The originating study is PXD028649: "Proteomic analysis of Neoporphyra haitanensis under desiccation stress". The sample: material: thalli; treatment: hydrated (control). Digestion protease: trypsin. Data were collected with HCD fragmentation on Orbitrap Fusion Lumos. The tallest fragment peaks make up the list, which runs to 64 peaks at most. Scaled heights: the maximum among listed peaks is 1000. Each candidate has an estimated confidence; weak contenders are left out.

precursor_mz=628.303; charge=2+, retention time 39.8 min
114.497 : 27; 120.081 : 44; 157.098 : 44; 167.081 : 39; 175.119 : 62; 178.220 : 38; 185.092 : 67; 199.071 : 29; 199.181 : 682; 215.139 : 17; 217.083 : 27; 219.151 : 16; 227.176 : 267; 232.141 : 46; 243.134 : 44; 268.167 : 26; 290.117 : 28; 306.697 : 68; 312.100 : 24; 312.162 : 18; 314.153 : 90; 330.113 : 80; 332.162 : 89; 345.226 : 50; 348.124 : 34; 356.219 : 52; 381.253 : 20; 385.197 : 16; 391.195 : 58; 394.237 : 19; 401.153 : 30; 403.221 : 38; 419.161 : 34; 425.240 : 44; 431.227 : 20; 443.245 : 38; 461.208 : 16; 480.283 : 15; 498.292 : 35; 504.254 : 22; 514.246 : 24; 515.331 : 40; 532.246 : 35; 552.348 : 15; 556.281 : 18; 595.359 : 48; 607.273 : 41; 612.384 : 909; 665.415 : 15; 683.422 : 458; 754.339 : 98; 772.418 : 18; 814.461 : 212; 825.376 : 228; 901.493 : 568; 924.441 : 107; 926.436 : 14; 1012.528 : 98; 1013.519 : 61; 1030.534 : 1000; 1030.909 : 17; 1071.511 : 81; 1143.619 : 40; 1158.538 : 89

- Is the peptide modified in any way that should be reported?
  No modifications to list.

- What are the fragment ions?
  {"175.119": "y1", "391.195": "y3", "607.273": "y5", "754.339": "y6", "825.376": "y7", "924.441": "y8", "1071.511": "y9", "1158.538": "y10", "185.092": "b2", "332.162": "b3", "431.227": "b4", "167.081": "b2-H2O", "314.153": "b3-H2O", "157.098": "a2", "120.081": "F immonium"}

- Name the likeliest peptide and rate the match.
  PSFVAFTDSER (prob. 99%)